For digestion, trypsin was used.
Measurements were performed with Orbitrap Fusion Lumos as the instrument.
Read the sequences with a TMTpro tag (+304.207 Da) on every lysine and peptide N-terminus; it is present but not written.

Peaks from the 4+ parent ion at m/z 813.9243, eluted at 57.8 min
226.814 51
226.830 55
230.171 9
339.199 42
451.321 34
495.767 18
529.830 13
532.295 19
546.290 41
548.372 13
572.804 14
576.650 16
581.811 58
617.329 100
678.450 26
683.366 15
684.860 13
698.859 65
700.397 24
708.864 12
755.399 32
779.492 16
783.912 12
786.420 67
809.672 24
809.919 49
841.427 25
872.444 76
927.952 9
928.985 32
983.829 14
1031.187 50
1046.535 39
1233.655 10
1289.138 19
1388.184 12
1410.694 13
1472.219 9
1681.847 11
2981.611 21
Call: RTDAQNTAAYIGN[Deamidated]GDRAETYTGGLK
Estimated confidence: very strong, 99%
Lower-ranked matches: none found
PTMs: deamidation on N13; Calculated monoisotopic mass: 3251.6668 Da; Precursor error: +0.4 ppm; Explained intensity: 67%; Bond coverage: 13 of 24; Neutral mass: 3251.668 Da; Stretches of unproven order: R1-D3, A4-N6, G14-D15, R16-Y20, G22-L24
Ions assigned: b9 2+ (617.33); y14 2+ (872.44); y12 2+ (786.42); b10 2+ (698.86); b8 2+ (581.81); p-NH3 4+ iso1 (809.92); b3 2+ (339.20); b7 2+ (546.29); y1 (451.32); y15 2+ (928.99); b11 2+ (755.40); y4 (678.45); b13 2+ (841.43); y10 2+ (700.40); p-NH3 4+ (809.67); b6 2+ (495.77); y5 (779.49); b8-H2O 2+ (572.80); y24-NH3 2+ (1388.18); b12 2+ (783.91); b13 (1681.85); b9 (1233.66)